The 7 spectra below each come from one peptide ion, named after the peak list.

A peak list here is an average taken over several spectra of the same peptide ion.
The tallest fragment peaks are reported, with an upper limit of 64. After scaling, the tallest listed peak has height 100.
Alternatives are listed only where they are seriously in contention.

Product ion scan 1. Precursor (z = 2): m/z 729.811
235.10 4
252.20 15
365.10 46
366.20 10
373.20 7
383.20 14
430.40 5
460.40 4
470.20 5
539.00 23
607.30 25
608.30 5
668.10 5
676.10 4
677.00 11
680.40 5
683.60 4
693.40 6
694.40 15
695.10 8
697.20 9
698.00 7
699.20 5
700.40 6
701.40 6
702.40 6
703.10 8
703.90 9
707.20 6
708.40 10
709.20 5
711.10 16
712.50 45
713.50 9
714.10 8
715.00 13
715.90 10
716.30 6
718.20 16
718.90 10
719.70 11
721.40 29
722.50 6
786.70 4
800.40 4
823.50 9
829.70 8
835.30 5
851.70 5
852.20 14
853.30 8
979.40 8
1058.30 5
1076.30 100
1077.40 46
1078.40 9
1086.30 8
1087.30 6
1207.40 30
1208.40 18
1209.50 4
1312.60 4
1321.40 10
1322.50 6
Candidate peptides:
  HNMPPC(cam)DFSPEK, probability 99%
Protein's organism: Rattus norvegicus
Marked peaks: 373.20 -> y3; 607.30 -> y5; 979.40 -> y8; 1076.30 -> y9; 539.00 -> y9++; 1207.40 -> y10; 1321.40 -> y11; 252.20 -> b2; 383.20 -> b3; 852.20 -> b7; 1086.30 -> b9; 1312.60 -> b11; 235.10 -> b2-NH3; 365.10 -> b3-H2O; 835.30 -> b7-NH3; 366.20 -> b3-H2O isotope; 608.30 -> y5 isotope; 853.30 -> b7 isotope; 1077.40 -> y9 isotope; 1087.30 -> b9 isotope; 1208.40 -> y10 isotope; 1322.50 -> y11 isotope

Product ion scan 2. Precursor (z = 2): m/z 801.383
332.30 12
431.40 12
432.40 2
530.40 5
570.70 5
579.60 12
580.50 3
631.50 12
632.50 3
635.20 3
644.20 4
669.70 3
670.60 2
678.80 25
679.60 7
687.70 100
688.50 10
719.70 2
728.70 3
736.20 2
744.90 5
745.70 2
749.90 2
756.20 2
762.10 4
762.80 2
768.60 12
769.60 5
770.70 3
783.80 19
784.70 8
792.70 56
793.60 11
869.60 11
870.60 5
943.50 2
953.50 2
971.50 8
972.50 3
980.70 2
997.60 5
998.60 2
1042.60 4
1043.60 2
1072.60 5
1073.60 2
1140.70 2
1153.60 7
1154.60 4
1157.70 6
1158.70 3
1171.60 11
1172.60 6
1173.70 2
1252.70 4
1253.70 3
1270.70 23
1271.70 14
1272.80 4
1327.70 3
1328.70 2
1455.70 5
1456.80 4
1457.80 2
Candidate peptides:
  LDSEC(cam)QTHTVVGQK, probability 99%
Protein's organism: Rattus norvegicus
Marked peaks: 332.30 -> y3; 431.40 -> y4; 530.40 -> y5; 631.50 -> y6; 768.60 -> y7; 869.60 -> y8; 997.60 -> y9; 1157.70 -> y10; 579.60 -> y10++; 687.70 -> y12++; 744.90 -> y13++; 971.50 -> b8; 1072.60 -> b9; 1171.60 -> b10; 1270.70 -> b11; 1327.70 -> b12; 1455.70 -> b13; 980.70 -> y9-NH3; 1140.70 -> y10-NH3; 953.50 -> b8-H2O; 1153.60 -> b10-H2O; 1252.70 -> b11-H2O; 943.50 -> a8; 792.70 -> precursor-H2O++; 432.40 -> y4 isotope; 632.50 -> y6 isotope; 769.60 -> y7 isotope; 870.60 -> y8 isotope; 972.50 -> b8 isotope; 998.60 -> y9 isotope; 1073.60 -> b9 isotope; 1158.70 -> y10 isotope; 1172.60 -> b10 isotope; 1271.70 -> b11 isotope; 1328.70 -> b12 isotope; 1456.80 -> b13 isotope

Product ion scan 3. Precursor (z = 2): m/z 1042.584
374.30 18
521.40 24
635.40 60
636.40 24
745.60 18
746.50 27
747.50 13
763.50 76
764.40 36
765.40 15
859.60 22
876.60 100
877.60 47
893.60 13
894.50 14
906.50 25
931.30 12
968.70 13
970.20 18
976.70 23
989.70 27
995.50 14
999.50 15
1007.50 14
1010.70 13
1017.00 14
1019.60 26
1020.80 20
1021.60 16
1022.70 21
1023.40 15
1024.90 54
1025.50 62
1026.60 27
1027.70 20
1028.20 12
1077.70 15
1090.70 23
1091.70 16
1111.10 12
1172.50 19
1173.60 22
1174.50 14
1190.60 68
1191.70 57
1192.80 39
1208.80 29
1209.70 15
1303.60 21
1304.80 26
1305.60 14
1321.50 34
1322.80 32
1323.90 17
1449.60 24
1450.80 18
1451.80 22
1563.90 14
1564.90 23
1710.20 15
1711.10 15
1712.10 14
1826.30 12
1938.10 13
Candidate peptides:
  MQLFLFLTTILQNFNLK, probability 99%
Protein's organism: Rattus norvegicus
Marked peaks: 374.30 -> y3; 521.40 -> y4; 635.40 -> y5; 763.50 -> y6; 876.60 -> y7; 989.70 -> y8; 1090.70 -> y9; 1191.70 -> y10; 1304.80 -> y11; 1451.80 -> y12; 1564.90 -> y13; 893.60 -> b7; 1208.80 -> b10; 1563.90 -> b13; 1938.10 -> b16; 746.50 -> y6-NH3; 859.60 -> y7-NH3; 1077.70 -> b9-H2O; 636.40 -> y5 isotope; 747.50 -> y6-NH3 isotope; 764.40 -> y6 isotope; 877.60 -> y7 isotope; 1091.70 -> y9 isotope; 1192.80 -> y10 isotope; 1209.70 -> b10 isotope

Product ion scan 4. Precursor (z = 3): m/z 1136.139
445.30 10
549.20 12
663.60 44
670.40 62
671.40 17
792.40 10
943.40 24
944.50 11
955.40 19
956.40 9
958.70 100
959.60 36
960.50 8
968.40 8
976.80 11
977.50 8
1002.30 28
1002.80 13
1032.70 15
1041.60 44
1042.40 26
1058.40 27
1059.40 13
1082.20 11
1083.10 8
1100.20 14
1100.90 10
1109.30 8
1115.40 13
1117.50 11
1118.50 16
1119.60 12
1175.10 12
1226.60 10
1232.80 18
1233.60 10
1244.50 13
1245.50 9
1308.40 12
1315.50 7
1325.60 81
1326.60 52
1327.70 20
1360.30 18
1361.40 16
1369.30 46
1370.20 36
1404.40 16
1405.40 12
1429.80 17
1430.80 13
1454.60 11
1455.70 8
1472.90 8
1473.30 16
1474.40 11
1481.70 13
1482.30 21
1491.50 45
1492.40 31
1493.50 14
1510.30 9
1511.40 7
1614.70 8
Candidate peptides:
  GYRGDGWYC(cam)EC(cam)SPGFC(cam)EPGLDC(cam)LPQGPSGK, probability 99%
Protein's organism: Rattus norvegicus
Marked peaks: 445.30 -> y5; 670.40 -> y7; 943.40 -> y9; 1058.40 -> y10; 1325.60 -> y13; 663.60 -> y13++; 1454.60 -> y14; 1614.70 -> y15; 958.70 -> y18++; 1002.30 -> y19++; 1082.20 -> y20++; 1226.60 -> y22++; 1429.80 -> y25++; 549.20 -> b5; 792.40 -> b7; 955.40 -> b8; 1115.40 -> b9; 1244.50 -> b10; 1404.40 -> b11; 1491.50 -> b12; 976.80 -> b16++; 1041.60 -> b17++; 1118.50 -> b19++; 1175.10 -> b20++; 1369.30 -> b23++; 1481.70 -> b25++; 1510.30 -> b26++; 1109.30 -> b19-H2O++; 671.40 -> y7 isotope; 944.50 -> y9 isotope; 956.40 -> b8 isotope; 1059.40 -> y10 isotope; 1245.50 -> b10 isotope; 1326.60 -> y13 isotope; 1405.40 -> b11 isotope; 1455.70 -> y14 isotope; 1492.40 -> b12 isotope

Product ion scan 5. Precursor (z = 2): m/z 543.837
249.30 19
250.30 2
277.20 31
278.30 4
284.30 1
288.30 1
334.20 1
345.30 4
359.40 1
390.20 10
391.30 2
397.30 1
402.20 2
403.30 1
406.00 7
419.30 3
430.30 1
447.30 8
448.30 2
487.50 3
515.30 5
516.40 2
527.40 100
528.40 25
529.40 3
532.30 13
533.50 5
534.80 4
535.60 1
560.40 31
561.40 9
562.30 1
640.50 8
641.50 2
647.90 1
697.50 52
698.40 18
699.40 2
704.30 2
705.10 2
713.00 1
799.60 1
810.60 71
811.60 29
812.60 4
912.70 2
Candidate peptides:
  LYLGLPAALR, probability 90%
  IYLGLPAALR, probability 5%
Marked peaks (top candidate): 288.30 -> y2; 527.40 -> y5; 640.50 -> y6; 697.50 -> y7; 810.60 -> y8; 406.00 -> y8++; 487.50 -> y9++; 277.20 -> b2; 390.20 -> b3; 447.30 -> b4; 560.40 -> b5; 249.30 -> a2; 419.30 -> a4; 534.80 -> precursor-H2O++; 391.30 -> b3 isotope; 448.30 -> b4 isotope; 528.40 -> y5 isotope; 561.40 -> b5 isotope; 641.50 -> y6 isotope; 698.40 -> y7 isotope; 811.60 -> y8 isotope

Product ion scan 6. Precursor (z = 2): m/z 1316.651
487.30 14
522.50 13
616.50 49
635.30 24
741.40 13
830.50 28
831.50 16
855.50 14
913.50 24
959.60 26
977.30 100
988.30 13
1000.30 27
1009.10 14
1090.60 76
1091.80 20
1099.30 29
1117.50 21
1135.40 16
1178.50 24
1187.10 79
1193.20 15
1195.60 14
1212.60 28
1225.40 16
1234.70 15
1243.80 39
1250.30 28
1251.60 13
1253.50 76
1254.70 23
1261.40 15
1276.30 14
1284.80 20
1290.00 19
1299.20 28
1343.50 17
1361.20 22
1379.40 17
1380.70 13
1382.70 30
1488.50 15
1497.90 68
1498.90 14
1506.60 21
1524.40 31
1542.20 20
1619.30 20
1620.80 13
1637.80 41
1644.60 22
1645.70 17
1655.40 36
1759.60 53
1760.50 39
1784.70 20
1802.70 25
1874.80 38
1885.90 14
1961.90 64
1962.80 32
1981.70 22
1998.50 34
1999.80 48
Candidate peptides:
  LTTIELSDDFDEYIM(ox)TIEQVIK, probability 99%
Protein's organism: Rattus norvegicus
Marked peaks: 487.30 -> y4; 616.50 -> y5; 830.50 -> y7; 977.30 -> y8; 1090.60 -> y9; 1253.50 -> y10; 1382.70 -> y11; 1497.90 -> y12; 1644.60 -> y13; 1759.60 -> y14; 1874.80 -> y15; 1961.90 -> y16; 988.30 -> b9; 1135.40 -> b10; 1250.30 -> b11; 1379.40 -> b12; 1802.70 -> b15; 959.60 -> y8-H2O; 855.50 -> b8-H2O; 1117.50 -> b10-H2O; 1637.80 -> b14-H2O; 1784.70 -> b15-H2O; 1885.90 -> b16-H2O; 831.50 -> y7 isotope; 1254.70 -> y10 isotope; 1498.90 -> y12 isotope; 1645.70 -> y13 isotope; 1760.50 -> y14 isotope; 1962.80 -> y16 isotope

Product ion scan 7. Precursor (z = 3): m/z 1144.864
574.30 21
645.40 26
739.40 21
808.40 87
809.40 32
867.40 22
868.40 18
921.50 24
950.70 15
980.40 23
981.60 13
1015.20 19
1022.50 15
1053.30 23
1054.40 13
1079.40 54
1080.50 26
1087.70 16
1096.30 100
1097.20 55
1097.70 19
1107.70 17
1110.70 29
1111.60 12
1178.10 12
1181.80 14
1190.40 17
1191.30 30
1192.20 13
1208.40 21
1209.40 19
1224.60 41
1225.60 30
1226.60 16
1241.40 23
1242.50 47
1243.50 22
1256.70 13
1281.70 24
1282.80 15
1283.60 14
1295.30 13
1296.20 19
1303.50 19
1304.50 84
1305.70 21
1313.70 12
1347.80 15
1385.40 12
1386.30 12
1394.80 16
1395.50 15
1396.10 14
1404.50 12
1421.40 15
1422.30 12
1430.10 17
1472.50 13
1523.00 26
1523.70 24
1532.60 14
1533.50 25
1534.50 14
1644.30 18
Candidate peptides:
  LYDVTFENAGMYQC(cam)IAENAYGTIYANAELK, probability 99%
Protein's organism: Rattus norvegicus
Marked peaks: 574.30 -> y5; 645.40 -> y6; 808.40 -> y7; 921.50 -> y8; 1022.50 -> y9; 1079.40 -> y10; 1242.50 -> y11; 1313.70 -> y12; 1015.20 -> y18++; 1190.40 -> y21++; 1347.80 -> y24++; 739.40 -> b6; 1053.30 -> b9; 1241.40 -> b11; 1404.50 -> b12; 1532.60 -> b13; 1256.70 -> b22++; 1394.80 -> b24++; 1430.10 -> b25++; 1523.00 -> b27++; 1096.30 -> b19++ or y19++; 1224.60 -> b11-NH3 or y11-H2O; 1421.40 -> y25++ or b25-H2O++; 809.40 -> y7 isotope; 1054.40 -> b9 isotope; 1080.50 -> y10 isotope; 1243.50 -> y11 isotope

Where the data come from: The sample was prepared from Rattus norvegicus. Ion dissociation was performed by CID. Fragment m/z values are accurate only to about 0.5.